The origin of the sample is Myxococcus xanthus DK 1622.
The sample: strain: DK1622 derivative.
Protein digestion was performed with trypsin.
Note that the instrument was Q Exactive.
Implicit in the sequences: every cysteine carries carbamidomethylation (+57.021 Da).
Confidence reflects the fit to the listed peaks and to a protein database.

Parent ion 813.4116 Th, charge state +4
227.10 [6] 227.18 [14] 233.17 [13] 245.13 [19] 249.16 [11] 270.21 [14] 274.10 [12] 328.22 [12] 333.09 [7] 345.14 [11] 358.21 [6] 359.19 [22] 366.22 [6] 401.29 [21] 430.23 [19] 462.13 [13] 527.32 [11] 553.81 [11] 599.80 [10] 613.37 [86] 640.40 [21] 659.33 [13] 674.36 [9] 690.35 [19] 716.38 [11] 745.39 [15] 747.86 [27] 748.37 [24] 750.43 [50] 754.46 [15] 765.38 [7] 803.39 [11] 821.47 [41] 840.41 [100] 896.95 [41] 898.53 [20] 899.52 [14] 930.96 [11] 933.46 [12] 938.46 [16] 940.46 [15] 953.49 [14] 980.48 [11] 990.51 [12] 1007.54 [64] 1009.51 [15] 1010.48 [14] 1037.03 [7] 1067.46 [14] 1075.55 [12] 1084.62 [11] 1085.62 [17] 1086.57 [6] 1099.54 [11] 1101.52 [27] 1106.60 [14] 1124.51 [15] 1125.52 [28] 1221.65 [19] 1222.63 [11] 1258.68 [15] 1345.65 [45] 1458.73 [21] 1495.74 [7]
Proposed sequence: AKDVLLCGDEPFIIGQDSADVWAHPDILR
Confidence: 99%
Mods: only the fixed ones; Chemical formula: C145H224N38O45S; Monoisotopic mass: 3249.6128 Da; Precursor mass error: +1.4 ppm; Cleavages seen: 16 of 28; Protein: 4-alpha-glucanotransferase (malQ, Q1CYD7); Position in protein: 222-250; Taxon: Myxococcus xanthus; Measured neutral mass: 3249.617 Da
Fragment matches: int(EP) = 227.10 | int(LL) = 227.18 | int(PF) = 245.13 | int(DSA) = 274.10 | int(CGD) = 333.09 | int(PFI) = 358.21 | y3 = 401.29 | int(CGDE) = 462.13 | b5 = 527.32 | y9²⁺ = 553.81 | b11²⁺ = 599.80 | y5 = 613.37 | b6 = 640.40 | y12²⁺ = 690.35 | y13²⁺ = 747.86 | y6 = 750.43 | y14-NH3²⁺ = 803.39 | y7 = 821.47 | y15²⁺ = 840.41 | y16²⁺ = 896.95 | y17²⁺ = 953.49 | y8-NH3 = 990.51 | y8 = 1007.54 | y19²⁺ = 1075.55 | b10 = 1101.52 | y9 = 1106.60 | y10 = 1221.65 | b12 = 1345.65 | b13 = 1458.73